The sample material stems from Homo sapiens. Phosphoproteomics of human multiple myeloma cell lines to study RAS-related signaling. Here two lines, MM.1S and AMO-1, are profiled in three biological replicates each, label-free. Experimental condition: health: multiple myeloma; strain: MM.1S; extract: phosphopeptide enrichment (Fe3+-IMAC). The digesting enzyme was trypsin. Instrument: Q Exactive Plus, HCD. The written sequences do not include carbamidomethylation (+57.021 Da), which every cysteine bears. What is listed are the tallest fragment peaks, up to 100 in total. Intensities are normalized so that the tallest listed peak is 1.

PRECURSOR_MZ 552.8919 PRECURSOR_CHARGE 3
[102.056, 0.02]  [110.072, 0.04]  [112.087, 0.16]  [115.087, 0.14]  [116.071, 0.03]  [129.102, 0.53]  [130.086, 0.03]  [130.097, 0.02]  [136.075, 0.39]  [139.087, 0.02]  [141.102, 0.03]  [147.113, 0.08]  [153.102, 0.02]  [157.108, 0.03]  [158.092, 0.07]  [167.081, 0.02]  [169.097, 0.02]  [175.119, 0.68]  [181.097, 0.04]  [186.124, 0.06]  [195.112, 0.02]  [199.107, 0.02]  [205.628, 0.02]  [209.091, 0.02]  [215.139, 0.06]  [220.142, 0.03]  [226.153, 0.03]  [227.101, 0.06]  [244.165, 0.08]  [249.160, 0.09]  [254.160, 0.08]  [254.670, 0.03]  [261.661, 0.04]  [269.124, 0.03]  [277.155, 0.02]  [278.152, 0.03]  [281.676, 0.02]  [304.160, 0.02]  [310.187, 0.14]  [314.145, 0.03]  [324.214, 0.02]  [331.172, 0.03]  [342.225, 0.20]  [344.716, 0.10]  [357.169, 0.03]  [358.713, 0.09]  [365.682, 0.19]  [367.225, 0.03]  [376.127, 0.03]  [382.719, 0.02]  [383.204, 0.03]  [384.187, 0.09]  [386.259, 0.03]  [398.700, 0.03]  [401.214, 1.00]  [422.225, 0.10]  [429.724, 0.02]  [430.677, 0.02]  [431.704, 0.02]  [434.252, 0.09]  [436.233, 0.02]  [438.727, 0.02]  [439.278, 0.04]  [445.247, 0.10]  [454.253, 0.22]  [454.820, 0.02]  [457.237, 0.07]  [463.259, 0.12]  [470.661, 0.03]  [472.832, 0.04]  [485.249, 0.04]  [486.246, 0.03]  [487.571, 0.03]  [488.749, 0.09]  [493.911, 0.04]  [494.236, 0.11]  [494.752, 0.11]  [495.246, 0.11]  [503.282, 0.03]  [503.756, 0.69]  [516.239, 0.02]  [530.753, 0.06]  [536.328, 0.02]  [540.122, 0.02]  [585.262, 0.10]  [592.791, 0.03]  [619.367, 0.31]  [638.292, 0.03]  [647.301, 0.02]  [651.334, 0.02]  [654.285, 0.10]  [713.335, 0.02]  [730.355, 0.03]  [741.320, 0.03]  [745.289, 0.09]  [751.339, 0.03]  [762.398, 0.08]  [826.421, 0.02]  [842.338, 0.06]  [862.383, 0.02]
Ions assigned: y(1) +R = 175.119; y(2) +E = 304.160; y(3) +P = 401.214; y(4) +D = 516.239; y(7)^2 +PCS[Phospho] = 470.661; b(2) +GK = 186.124; b(3) +R = 342.225; b(4) +P = 439.278; b(4)^2 = 220.142; b(5) +P = 536.328; y(1)-18 = 157.108; y(1)-17 = 158.092; y(3)-18 = 383.204; y(3)-17 = 384.187; y(5)-98 = 585.262; y(6)-98 = 745.289; y(7)-98 = 842.338; y(12)-98^2 = 751.339; b(2)-17 = 169.097; b(3)-18 = 324.214; b(6)-98 = 619.367; b(6)-98^2 = 310.187; b(7)-98^2 = 358.713; b(7)-18^2 = 398.700; b(8)-98^2 = 438.727; internal-PPT[Phospho] = 376.127; imm E = 102.056; imm R-17 = 112.087
Rank 1: GKRPPT[Phospho]PCS[Phospho]DPER [very high, 99%]
Formula: C61H103N21O27P2S
Theoretical neutral mass: 1655.6528 Da
From protein: HIRA-interacting protein 3 (HIRIP3, Q9BW71)
Observed mass: 1655.654 Da
Order not fixed by the main ion series: G1-K2, P7-S9